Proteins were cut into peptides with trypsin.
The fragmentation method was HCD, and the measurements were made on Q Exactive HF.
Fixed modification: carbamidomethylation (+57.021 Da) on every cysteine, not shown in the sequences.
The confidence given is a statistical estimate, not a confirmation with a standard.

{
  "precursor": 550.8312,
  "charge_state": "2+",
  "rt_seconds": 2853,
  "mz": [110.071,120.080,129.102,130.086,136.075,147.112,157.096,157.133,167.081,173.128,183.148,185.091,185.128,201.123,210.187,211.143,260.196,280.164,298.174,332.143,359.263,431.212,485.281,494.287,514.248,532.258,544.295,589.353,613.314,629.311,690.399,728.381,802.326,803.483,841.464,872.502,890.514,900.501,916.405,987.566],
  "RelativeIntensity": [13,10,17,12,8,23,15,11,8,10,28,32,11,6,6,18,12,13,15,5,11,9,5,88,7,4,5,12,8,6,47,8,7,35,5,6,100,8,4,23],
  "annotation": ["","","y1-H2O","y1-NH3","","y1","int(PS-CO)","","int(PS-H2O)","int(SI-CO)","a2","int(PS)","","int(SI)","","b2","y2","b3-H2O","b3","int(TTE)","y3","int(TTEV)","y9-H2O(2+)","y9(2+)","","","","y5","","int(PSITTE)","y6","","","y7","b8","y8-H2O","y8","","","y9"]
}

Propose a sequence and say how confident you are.
LPSITTEVLK
Conf.: confident